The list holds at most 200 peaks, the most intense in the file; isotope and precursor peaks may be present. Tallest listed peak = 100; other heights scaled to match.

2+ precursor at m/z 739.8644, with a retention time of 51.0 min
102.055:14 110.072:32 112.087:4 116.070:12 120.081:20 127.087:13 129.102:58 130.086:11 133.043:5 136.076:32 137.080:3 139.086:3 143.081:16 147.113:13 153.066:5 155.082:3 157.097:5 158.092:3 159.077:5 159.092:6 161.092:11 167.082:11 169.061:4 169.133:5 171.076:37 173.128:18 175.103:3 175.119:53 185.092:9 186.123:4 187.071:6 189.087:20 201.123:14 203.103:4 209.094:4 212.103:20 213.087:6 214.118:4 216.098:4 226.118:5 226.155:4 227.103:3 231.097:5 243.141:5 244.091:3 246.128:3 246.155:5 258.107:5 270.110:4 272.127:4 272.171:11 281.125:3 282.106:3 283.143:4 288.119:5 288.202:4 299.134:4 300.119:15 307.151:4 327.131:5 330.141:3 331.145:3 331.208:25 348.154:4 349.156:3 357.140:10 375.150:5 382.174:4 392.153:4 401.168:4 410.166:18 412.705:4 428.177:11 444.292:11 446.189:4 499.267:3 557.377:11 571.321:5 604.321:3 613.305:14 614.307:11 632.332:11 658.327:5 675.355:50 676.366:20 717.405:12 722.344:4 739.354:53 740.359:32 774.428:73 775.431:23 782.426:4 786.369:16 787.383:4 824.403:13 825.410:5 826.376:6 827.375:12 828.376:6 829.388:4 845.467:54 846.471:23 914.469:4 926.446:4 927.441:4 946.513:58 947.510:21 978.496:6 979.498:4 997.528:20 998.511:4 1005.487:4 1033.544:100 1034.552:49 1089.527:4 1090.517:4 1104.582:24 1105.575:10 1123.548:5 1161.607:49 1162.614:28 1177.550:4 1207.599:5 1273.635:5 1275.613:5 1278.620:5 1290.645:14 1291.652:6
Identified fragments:
  175.12 y1
  331.21 y3
  444.29 y4
  557.38 y5
  717.41 y6
  774.43 y7
  845.47 y8
  946.51 y9
  1033.54 y10
  1104.58 y11
  1161.61 y12
  1290.65 y13
  189.09 b2
  375.15 b4
  446.19 b5
  158.09 y1-NH3
  171.08 b2-H2O
  300.12 b3-H2O
  357.14 b4-H2O
  428.18 b5-H2O
  161.09 a2
  129.10 internal-GV-CO
  157.10 internal-GV
  159.08 internal-AS
  169.06 internal-EG-H2O
  187.07 internal-EG
  203.10 internal-TE-CO
  213.09 internal-TE-H2O
  216.10 internal-GAS
  231.10 internal-TE
  258.11 internal-EGA
  270.11 internal-TEG-H2O
  288.12 internal-TEG
  331.15 internal-GC[+57.0215]L
  102.06 imm(E)
  112.09 imm(R-NH3)
  133.04 imm(C(cam))
  775.43 y7 isotope
  846.47 y8 isotope
  947.51 y9 isotope
  1034.55 y10 isotope
  1105.58 y11 isotope
  1162.61 y12 isotope
  1291.65 y13 isotope
Candidate peptides: {"STEGASTAGC[+57.0215]LLGVR": 0.99}
PTMs: carbamidomethylation on C10; Molecular formula: C59H103N19O23S; Precursor error: -3.5 ppm; Matched intensity: 55%; Cleavages seen: 12 of 14; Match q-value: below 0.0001; Precursor neutral mass: 1477.714 Da; Residues whose order the peaks leave open: S1-T2, G13-V14

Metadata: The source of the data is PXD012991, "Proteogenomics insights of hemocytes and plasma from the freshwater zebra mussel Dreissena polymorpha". Sample from Dreissena polymorpha. Proteins were subjected to digestion with trypsin. Source instrument: Q Exactive.